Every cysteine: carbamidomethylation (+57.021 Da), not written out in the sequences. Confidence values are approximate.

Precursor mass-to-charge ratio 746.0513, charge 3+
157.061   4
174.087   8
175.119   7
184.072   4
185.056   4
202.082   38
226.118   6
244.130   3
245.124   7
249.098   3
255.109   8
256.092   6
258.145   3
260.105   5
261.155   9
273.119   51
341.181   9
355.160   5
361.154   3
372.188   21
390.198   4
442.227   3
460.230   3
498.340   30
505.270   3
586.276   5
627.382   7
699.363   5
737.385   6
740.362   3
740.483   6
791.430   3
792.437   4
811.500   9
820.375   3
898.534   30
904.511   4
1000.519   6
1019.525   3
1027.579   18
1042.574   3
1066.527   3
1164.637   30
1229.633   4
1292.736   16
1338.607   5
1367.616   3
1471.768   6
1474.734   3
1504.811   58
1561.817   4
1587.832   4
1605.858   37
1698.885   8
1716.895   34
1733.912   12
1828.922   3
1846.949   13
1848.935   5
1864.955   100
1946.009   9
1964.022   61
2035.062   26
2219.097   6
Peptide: NSAVMQTPDKHESALEPLLR
Reliability: 0.99
Modified residues: none | Chemical formula: C95H158N28O32S | Mass error: +0.1 ppm | Intensity explained: 84% | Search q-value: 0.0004 | Organism: Nematostella vectensis | Order not shown by the fragments: N1-S2, P8-D9, A14-L15, P17-L19
Ions assigned: {"1864.955": "y16", "1964.022": "y17", "1504.811": "y13", "273.119": "b3", "202.082": "b2", "1605.858": "y14", "1716.895": "y15-NH3", "1164.637": "y10", "898.534": "y8", "498.340": "y4", "2035.062": "y18", "372.188": "b4", "1027.579": "y9", "1292.736": "y11", "1846.949": "y16-H2O", "1733.912": "y15", "1946.009": "y17-H2O", "341.181": "internal-PDK", "811.500": "y7", "174.087": "a2", "255.109": "b3-H2O", "627.382": "y5", "175.119": "y1", "245.124": "a3", "256.092": "b3-NH3", "1338.607": "b12", "260.105": "internal-MQ", "355.160": "b4-NH3", "185.056": "b2-NH3", "184.072": "b2-H2O", "361.154": "internal-MQT", "244.130": "internal-DK", "442.227": "internal-TPDK", "258.145": "internal-SAV"}

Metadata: The biological material was derived from Nematostella vectensis. enzyme=trypsin. Spectra from Q Exactive. The software merged each recognised isotope cluster into one peak at charge 1.